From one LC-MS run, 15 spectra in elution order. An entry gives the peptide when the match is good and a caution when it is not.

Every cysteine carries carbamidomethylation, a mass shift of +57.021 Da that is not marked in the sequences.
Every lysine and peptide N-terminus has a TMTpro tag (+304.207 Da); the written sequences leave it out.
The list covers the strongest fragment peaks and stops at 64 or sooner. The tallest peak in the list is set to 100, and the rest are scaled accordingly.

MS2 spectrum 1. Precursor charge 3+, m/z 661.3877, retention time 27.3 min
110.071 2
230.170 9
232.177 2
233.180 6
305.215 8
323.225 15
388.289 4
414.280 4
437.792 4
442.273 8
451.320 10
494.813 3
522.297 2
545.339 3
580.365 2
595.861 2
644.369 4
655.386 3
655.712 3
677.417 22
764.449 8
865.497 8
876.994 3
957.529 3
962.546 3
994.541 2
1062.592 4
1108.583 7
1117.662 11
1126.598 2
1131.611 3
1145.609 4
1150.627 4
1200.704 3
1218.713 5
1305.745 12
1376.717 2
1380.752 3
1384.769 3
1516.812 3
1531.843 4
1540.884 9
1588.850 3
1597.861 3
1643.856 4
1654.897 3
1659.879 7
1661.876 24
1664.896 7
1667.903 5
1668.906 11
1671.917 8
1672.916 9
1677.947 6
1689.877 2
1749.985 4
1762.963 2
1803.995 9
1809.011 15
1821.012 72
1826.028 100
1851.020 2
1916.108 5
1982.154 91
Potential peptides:
1) HKNETSPEK | very strong
Modified residues: only the fixed ones
Theoretical neutral mass: 1981.1414 Da
Share of listed intensity explained: 38%
Observed mass: 1981.141 Da
Annotation: precursor 1982.154 | y3 677.417 | b6 1305.745 | b4 1117.662 | y1 451.320 | y8 1540.884 | tag ion 305.215 | b1 442.273 | y5 865.497 | y4 764.449 | y7 1108.583 | b5 1218.713 | b2(2+) 437.792 | b8 1531.843 | b6-H2O(2+) 644.369 | a1 414.280 | b3(2+) 494.813 | precursor-NH3(3+) 655.712 | b5-H2O 1200.704 | precursor-H2O(3+) 655.386 | y6 994.541 | H immonium 110.071 | y2 580.365

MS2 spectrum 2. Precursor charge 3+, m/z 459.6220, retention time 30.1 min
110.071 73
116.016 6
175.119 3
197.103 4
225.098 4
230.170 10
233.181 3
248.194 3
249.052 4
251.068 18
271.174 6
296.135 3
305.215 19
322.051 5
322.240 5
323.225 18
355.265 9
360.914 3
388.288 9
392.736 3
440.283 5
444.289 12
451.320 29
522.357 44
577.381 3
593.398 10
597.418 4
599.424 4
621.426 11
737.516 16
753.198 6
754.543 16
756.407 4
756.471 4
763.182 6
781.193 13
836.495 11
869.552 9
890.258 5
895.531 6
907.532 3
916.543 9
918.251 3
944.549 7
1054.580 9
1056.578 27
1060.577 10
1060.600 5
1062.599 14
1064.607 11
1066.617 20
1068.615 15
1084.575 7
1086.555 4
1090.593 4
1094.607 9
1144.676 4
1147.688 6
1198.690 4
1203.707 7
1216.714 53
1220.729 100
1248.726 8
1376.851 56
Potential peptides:
1) RPPEAAK | strong
Modified residues: only the fixed ones
Theoretical neutral mass: 1375.8433 Da
Share of listed intensity explained: 22%
Observed mass: 1375.844 Da
Annotation: precursor 1376.851 | y2 522.357 | y1 451.320 | tag ion 305.215 | y3 593.398 | y6 916.543 | b2-NH3(2+) 271.174 | b4(2+) 392.736

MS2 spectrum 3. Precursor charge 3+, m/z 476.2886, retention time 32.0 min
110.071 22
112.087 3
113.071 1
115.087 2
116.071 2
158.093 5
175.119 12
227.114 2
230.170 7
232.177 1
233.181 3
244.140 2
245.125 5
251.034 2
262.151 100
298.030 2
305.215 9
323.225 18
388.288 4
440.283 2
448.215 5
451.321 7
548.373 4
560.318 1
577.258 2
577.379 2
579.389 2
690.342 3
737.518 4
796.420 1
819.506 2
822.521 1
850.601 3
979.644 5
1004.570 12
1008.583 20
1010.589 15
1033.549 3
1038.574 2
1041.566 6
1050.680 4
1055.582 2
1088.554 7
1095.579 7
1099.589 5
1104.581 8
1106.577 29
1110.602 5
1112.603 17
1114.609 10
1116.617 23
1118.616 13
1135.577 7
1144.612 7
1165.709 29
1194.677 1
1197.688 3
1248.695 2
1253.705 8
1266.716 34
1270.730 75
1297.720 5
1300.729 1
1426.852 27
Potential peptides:
1) KIEADSR | very strong
Modified residues: only the fixed ones
Theoretical neutral mass: 1425.8437 Da
Share of listed intensity explained: 34%
Source protein: Golgi brefeldin A resistant guanine nucleotide exchange factor 1 (Gbf1, F1M8X9)
Protein's organism: Rattus norvegicus
Observed mass: 1425.844 Da
Annotation: y2 262.151 | b5 1165.709 | precursor 1426.852 | y1 175.119 | tag ion 305.215 | b3 979.644 | y4 448.215 | y1-NH3 158.093 | y2-NH3 245.125 | b4 1050.680 | b1 737.518 | y6 690.342 | b2 850.601 | R-NH3 immonium 112.087 | y5 577.258 | y2-H2O 244.140

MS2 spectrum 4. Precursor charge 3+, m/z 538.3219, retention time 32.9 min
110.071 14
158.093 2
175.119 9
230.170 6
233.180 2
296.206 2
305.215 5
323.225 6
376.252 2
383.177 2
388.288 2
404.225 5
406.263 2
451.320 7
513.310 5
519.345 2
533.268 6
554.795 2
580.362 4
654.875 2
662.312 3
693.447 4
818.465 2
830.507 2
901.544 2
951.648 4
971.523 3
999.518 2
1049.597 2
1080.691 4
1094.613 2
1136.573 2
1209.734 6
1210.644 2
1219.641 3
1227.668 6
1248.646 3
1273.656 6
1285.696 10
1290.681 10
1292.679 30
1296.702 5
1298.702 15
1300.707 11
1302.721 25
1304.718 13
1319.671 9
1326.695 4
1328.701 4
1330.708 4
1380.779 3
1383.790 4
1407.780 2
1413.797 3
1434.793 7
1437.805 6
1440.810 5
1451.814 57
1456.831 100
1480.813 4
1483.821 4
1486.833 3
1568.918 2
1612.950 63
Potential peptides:
1) TLKEEQTR | strong
Modified residues: only the fixed ones
Theoretical neutral mass: 1611.9441 Da
Share of listed intensity explained: 21%
Source protein: Serine/threonine-protein kinase TAO3 (Taok3, Q53UA7)
Protein's organism: Rattus norvegicus
Observed mass: 1611.944 Da
Annotation: precursor 1612.950 | y1 175.119 | y4 533.268 | b5 1209.734 | tag ion 305.215 | y3 404.225 | b4 1080.691 | b3 951.648 | y5 662.312 | y1-NH3 158.093 | b2 519.345 | b1 406.263 | y6 1094.613

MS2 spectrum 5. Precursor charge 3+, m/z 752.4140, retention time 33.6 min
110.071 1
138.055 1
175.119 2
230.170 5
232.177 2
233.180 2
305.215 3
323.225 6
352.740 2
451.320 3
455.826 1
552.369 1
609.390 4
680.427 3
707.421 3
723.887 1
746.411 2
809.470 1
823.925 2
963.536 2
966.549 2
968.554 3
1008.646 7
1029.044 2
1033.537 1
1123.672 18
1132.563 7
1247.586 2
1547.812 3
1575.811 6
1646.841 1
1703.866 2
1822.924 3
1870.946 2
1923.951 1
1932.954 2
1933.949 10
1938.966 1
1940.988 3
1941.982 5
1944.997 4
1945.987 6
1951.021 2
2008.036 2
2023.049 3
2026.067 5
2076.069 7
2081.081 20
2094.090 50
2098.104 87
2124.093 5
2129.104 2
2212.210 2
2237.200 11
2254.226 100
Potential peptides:
1) RKDDYCEAGTK | strong
Modified residues: only the fixed ones
Theoretical neutral mass: 2254.2198 Da
Share of listed intensity explained: 15%
Source protein: Leucine-rich repeat transmembrane protein FLRT2 (Flrt2, D3ZTV3)
Protein's organism: Rattus norvegicus
Observed mass: 2254.220 Da
Annotation: b4 1123.672 | y7 1132.563 | b3 1008.646 | b7 1575.811 | y3 609.390 | y1 451.320 | a7 1547.812 | y4 680.427 | tag ion 305.215 | b8(2+) 823.925 | precursor-H2O(3+) 746.411 | y8 1247.586 | b9 1703.866 | b8 1646.841 | y5 809.470 | b6(2+) 723.887 | y2 552.369

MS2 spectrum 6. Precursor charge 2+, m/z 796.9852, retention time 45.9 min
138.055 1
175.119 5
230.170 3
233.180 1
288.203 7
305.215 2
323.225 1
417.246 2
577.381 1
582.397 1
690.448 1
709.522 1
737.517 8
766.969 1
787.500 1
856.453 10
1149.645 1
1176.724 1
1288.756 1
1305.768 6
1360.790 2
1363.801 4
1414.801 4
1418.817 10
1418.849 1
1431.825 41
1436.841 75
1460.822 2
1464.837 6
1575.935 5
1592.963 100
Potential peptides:
1) KPNVEEIR | strong
Modified residues: only the fixed ones
Theoretical neutral mass: 1591.9543 Da
Share of listed intensity explained: 46%
Source protein: Rho GTPase-activating protein 39 (Arhgap39, A6HSD4)
Protein's organism: Rattus norvegicus
Observed mass: 1591.956 Da
Annotation: precursor 1592.963 | y7 856.453 | b1 737.517 | y2 288.203 | b6 1305.768 | y1 175.119 | y3 417.246 | tag ion 305.215 | b7 1418.849 | a1 709.522 | b5 1176.724

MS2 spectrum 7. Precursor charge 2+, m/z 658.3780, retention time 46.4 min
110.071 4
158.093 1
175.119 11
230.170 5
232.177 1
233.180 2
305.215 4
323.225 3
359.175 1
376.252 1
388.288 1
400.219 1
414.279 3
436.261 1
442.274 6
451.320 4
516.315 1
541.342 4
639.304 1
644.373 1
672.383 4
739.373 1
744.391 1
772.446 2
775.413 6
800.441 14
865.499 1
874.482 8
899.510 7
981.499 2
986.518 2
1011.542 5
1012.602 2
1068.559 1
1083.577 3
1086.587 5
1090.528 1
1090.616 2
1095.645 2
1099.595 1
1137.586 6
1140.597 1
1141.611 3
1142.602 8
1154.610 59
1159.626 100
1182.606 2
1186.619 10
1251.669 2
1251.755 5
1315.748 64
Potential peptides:
1) HVMQVLER | very strong
Modified residues: only the fixed ones
Theoretical neutral mass: 1314.7403 Da
Share of listed intensity explained: 37%
Source protein: Required for meiotic nuclear division 1 homolog (Rmnd1, E9PU34)
Protein's organism: Rattus norvegicus
Observed mass: 1314.741 Da
Annotation: precursor 1315.748 | b4 800.441 | y1 175.119 | y7 874.482 | b5 899.510 | b1 442.274 | y6 775.413 | b3 672.383 | b2 541.342 | tag ion 305.215 | H immonium 110.071 | a1 414.279 | a4 772.446 | b6 1012.602 | y5 644.373 | y3-NH3 400.219 | y1-NH3 158.093 | y4 516.315

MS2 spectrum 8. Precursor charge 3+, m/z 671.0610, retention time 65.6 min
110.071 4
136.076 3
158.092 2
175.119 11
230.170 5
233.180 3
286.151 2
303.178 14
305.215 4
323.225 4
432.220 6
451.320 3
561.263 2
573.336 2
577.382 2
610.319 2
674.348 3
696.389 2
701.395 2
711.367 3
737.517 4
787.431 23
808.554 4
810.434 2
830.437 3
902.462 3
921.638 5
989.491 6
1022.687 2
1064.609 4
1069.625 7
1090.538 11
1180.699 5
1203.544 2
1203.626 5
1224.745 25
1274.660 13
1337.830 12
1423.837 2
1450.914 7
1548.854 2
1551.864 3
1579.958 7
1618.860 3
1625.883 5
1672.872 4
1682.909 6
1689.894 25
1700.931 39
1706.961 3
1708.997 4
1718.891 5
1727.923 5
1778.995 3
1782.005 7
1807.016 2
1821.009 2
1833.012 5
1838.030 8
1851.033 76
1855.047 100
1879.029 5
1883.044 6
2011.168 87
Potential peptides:
1) KALTSDILEEQR | very strong
Modified residues: only the fixed ones
Theoretical neutral mass: 2010.1607 Da
Share of listed intensity explained: 41%
Observed mass: 2010.161 Da
Annotation: precursor 2011.168 | b6 1224.745 | y6 787.431 | y2 303.178 | y11 1274.660 | b7 1337.830 | y1 175.119 | y9 1090.538 | b8 1450.914 | b9 1579.958 | y8 989.491 | y3 432.220 | y10 1203.626 | b3 921.638 | b10 1708.997 | b2 808.554 | b1 737.517 | tag ion 305.215 | y5 674.348 | y7 902.462 | b4 1022.687 | y2-NH3 286.151 | y1-NH3 158.092 | y4 561.263

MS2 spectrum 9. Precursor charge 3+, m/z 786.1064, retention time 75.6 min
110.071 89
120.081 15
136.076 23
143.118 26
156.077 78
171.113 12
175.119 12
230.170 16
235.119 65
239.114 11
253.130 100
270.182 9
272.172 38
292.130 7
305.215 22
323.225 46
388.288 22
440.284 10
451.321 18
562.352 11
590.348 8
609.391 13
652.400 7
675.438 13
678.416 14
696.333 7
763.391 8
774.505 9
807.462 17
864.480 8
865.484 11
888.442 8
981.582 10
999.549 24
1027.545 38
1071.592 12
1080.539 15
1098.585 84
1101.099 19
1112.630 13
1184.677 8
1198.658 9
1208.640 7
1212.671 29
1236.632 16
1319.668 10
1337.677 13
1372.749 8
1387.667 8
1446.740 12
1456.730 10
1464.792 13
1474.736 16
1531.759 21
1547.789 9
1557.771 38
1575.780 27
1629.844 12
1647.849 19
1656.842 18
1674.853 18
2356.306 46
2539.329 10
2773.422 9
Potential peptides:
1) EKDMPYFEVSAK | strong
Modified residues: only the fixed ones
Theoretical neutral mass: 2355.2966 Da
Share of listed intensity explained: 12%
Source protein: Rab7b, member RAS oncogene family (Rab7b, A0A8I5ZVT9)
Protein's organism: Rattus norvegicus
Observed mass: 2355.297 Da
Annotation: precursor 2356.306 | Y immonium 136.076 | tag ion 305.215 | y1 451.321 | F immonium 120.081 | y3 609.391 | b4 1112.630 | b3 981.582 | b6 1372.749

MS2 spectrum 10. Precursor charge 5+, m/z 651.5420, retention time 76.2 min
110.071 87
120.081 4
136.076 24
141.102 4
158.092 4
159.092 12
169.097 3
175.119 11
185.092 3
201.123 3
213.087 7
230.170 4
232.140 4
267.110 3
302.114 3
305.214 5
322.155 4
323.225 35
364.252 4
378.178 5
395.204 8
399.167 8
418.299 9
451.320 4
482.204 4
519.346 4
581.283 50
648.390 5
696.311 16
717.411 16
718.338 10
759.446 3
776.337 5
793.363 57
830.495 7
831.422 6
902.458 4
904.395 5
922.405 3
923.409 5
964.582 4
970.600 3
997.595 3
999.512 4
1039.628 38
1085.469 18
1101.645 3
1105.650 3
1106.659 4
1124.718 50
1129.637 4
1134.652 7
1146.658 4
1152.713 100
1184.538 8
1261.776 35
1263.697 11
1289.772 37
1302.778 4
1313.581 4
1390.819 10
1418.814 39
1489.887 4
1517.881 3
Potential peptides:
1) LSGQYAAVFGAPGHTLPPGEPALGEVEER | weak
Observed mass: 3252.674 Da
Annotation: H immonium 110.071 | Y immonium 136.076 | y1 175.119 | y6 718.338 | b1 418.299 | y7 831.422 | tag ion 305.214 | F immonium 120.081 | y1-NH3 158.092 | y5-H2O(2+) 322.155 | y8 902.458 | y9 999.512

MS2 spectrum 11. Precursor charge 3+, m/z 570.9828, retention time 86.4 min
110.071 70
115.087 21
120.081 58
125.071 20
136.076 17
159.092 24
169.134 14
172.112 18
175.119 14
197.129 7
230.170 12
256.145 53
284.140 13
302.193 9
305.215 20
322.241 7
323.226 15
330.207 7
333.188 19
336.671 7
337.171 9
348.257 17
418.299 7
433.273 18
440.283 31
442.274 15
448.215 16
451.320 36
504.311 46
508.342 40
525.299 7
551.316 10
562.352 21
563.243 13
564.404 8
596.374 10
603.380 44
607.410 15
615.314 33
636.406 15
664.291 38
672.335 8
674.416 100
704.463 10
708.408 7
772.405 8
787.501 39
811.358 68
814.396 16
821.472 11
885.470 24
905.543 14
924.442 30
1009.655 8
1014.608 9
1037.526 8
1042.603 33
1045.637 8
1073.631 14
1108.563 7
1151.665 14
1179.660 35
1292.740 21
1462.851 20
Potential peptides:
1) QAVAIIFTDDSAR | very strong
Modified residues: only the fixed ones
Theoretical neutral mass: 1709.9273 Da
Share of listed intensity explained: 39%
Source protein: Docking protein 4 (Dok4, B0BNA8)
Protein's organism: Rattus norvegicus
Observed mass: 1709.927 Da
Annotation: b4 674.416 | y7 811.358 | F immonium 120.081 | b2 504.311 | b3 603.380 | b5 787.501 | y6 664.291 | y8 924.442 | tag ion 305.215 | y3 333.188 | b1 433.273 | y4 448.215 | y1 175.119 | y5 563.243 | y9 1037.526 | y10 1108.563

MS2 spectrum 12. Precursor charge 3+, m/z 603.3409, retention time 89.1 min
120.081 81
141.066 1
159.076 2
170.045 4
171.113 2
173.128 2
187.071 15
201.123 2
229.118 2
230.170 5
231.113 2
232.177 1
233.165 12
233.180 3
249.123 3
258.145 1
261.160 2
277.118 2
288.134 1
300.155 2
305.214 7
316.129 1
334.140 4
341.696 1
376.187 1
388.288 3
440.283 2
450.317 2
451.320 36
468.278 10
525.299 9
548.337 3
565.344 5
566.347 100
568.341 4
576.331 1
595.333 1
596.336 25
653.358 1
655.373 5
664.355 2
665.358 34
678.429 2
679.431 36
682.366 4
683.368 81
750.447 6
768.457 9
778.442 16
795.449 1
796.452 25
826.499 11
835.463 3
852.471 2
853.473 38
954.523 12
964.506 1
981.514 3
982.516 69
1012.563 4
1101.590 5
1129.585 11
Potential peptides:
1) YGASIGEFIDK | very strong
Modified residues: only the fixed ones
Theoretical neutral mass: 1807.0013 Da
Share of listed intensity explained: 93%
Source protein: ATP synthase peripheral stalk subunit b, mitochondrial (Atp5pb, P19511)
Protein's organism: Rattus norvegicus
Observed mass: 1807.001 Da
Annotation: y2 566.347 | b4 683.368 | F immonium 120.081 | b7 982.516 | b6 853.473 | y1 451.320 | y3 679.431 | b4-H2O 665.358 | b5 796.452 | b3 596.336 | b5-H2O 778.442 | int(GE) 187.071 | a7 954.523 | int(FI-CO) 233.165 | b8 1129.585 | y4 826.499 | b1 468.278 | a5 768.457 | b2 525.299 | tag ion 305.214 | a4 655.373 | a8 1101.590 | int(GEF) 334.140 | a3 568.341 | y6 1012.563 | b6-H2O 835.463 | int(EF-CO) 249.123 | y2-H2O 548.337 | int(IGE) 300.155 | int(SI-CO) 173.128 | int(FI) 261.160 | int(EF) 277.118 | int(AS) 159.076 | int(IG) 171.113 | int(SI) 201.123 | a1 440.283 | int(ID) 229.118 | int(AS-H2O) 141.066 | b7-H2O 964.506 | int(SIG) 258.145 | int(FID) 376.187 | int(GEF-H2O) 316.129

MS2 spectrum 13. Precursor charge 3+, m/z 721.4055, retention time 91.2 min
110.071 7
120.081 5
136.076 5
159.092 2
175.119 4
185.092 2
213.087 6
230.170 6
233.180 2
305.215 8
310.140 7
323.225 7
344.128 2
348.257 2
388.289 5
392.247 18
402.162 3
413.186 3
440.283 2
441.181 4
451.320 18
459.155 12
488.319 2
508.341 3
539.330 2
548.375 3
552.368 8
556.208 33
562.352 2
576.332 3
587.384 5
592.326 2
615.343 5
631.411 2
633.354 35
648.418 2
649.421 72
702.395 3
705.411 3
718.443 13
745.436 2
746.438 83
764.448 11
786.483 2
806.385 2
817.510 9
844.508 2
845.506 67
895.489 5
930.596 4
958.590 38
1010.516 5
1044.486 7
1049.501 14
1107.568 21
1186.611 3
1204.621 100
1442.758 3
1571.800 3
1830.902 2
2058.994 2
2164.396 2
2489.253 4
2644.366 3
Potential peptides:
1) SPSGLVLPPDMDPTK | very strong
Modified residues: only the fixed ones
Theoretical neutral mass: 2161.1950 Da
Share of listed intensity explained: 82%
Source protein: Sorbin and SH3 domain containing 1 (Sorbs1, A0ABK0LDC1)
Protein's organism: Rattus norvegicus
Observed mass: 2161.195 Da
Annotation: y8 1204.621 | b5 746.438 | y3 649.421 | b6 845.506 | b7 958.590 | b4 633.354 | int(PPDMD) 556.208 | y7 1107.568 | b1 392.247 | y1 451.320 | a5 718.443 | int(PDMD) 459.155 | y4 764.448 | a6 817.510 | y2 552.368 | tag ion 305.215 | int(PPD) 310.140 | int(PD) 213.087 | y6 1010.516 | y5 895.489 | b4-H2O 615.343 | a7 930.596 | int(PPDM) 441.181 | y8-H2O 1186.611 | b3 576.332 | int(PDM) 344.128 | int(PS) 185.092 | y3-H2O 631.411

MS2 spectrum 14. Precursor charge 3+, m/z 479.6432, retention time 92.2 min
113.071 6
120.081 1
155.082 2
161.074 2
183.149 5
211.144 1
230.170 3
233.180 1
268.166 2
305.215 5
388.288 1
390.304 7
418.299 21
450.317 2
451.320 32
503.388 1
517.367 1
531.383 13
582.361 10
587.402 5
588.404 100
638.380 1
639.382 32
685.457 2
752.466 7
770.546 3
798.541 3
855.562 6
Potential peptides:
1) LLGPLGMK | very strong
Modified residues: only the fixed ones
Theoretical neutral mass: 1435.9082 Da
Share of listed intensity explained: 92%
Source protein: Glycogen debranching enzyme (Agl, A6HVA9)
Protein's organism: Rattus norvegicus
Observed mass: 1435.908 Da
Annotation: b3 588.404 | y3 639.382 | y1 451.320 | b1 418.299 | b2 531.383 | y2 582.361 | a1 390.304 | y4 752.466 | b6 855.562 | int(PL-CO) 183.149 | tag ion 305.215 | b5 798.541 | a5 770.546 | b4 685.457 | int(GP) 155.082 | int(LGP) 268.166 | a2 503.388 | int(PL) 211.144

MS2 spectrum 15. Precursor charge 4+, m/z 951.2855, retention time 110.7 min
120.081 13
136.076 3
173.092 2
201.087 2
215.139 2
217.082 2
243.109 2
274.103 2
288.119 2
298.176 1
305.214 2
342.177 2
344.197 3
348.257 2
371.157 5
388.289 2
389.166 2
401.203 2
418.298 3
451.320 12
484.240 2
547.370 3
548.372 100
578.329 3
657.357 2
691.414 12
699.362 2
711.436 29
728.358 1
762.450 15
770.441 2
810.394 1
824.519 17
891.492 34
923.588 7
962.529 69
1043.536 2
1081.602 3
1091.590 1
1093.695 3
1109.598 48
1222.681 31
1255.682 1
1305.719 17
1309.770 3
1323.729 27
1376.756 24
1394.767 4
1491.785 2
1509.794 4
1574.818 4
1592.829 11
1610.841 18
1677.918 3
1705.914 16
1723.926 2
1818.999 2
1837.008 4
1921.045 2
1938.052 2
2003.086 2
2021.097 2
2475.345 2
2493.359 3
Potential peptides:
1) ICLAEAFLTADTILTTLQNVSEGLVLYPK | very strong
Modified residues: only the fixed ones
Theoretical neutral mass: 3801.1135 Da
Share of listed intensity explained: 93%
Source protein: Adenylosuccinate lyase (Adsl, A6HSY1)
Protein's organism: Rattus norvegicus
Observed mass: 3801.113 Da
Annotation: y2 548.372 | b6 962.529 | b7 1109.598 | b5 891.492 | b8 1222.681 | y3 711.436 | b9 1323.729 | b10-H2O 1376.756 | b12 1610.841 | y4 824.519 | b9-H2O 1305.719 | b13-H2O 1705.914 | b4 762.450 | F immonium 120.081 | y1 451.320 | b3 691.414 | b12-H2O 1592.829 | y5 923.588 | b11 1509.794 | b14 1837.008 | b10 1394.767 | y9 1309.770 | Y immonium 136.076 | b1 418.298 | b20 2493.359 | y7 1093.695 | b2 578.329 | a7 1081.602 | int(SEG) 274.103 | b16-H2O 2021.097 | b11-H2O 1491.785 | int(TAD) 288.119 | b20-H2O 2475.345 | int(LT) 215.139 | b13 1723.926 | int(DT) 217.082 | b14-H2O 1818.999 | b15 1938.052 | int(AE) 201.087 | int(QN) 243.109 | int(TA) 173.092 | int(TADT) 389.166 | int(LTAD) 401.203 | tag ion 305.214 | int(QNV) 342.177 | b7-H2O 1091.590

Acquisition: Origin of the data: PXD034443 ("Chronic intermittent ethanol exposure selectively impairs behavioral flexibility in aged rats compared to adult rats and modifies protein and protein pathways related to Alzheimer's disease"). The sample material stems from Rattus norvegicus. The sample: material: hippocampus; time: young adult (8 weeks old at start); tmt mix: ethanol gavage and water gavage rats; fraction: 4. Peptides were generated by digestion with trypsin. MS used: Q Exactive HF.